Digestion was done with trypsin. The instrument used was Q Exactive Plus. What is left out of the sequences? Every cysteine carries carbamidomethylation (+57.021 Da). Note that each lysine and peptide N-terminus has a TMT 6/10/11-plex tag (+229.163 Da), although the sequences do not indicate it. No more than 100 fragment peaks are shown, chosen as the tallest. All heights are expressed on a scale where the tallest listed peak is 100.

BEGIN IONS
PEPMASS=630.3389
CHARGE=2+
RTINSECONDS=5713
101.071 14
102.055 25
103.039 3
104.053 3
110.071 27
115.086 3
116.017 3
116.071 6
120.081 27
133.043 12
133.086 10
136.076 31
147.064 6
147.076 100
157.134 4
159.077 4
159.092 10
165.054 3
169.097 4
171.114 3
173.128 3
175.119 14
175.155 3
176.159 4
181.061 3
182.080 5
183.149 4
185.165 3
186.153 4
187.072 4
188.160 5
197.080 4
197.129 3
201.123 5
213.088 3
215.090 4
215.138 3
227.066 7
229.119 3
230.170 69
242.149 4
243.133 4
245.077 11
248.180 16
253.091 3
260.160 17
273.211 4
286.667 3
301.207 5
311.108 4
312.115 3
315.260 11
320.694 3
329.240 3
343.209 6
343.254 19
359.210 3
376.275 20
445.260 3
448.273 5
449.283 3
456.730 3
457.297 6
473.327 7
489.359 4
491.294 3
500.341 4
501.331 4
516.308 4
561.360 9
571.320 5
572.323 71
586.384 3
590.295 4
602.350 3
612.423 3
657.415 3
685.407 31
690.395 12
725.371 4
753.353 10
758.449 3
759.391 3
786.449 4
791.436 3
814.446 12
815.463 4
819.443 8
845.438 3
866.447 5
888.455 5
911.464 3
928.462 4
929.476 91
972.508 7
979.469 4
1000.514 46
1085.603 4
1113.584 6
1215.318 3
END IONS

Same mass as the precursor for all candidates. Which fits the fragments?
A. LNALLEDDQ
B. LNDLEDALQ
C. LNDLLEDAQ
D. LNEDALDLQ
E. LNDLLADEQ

Candidate B.

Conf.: almost certain
Peak identities: y1 at 147.076, y2 at 260.160, b1 at 343.254, b2 at 457.297, b3 at 572.323, b4 at 685.407, b5 at 814.446, b6 at 929.476, b7 at 1000.514, y2-H2O at 242.149, y2-NH3 at 243.133, b6-H2O at 911.464, a1 at 315.260, a4 at 657.415, a5 at 786.449, int. DA-CO at 159.077, int. DA at 187.072, int. DL-CO at 201.123, int. ED-H2O at 227.066, int. DL at 229.119, int. ED at 245.077, imm. Q at 101.071, imm. E at 102.055, whole tag at 230.170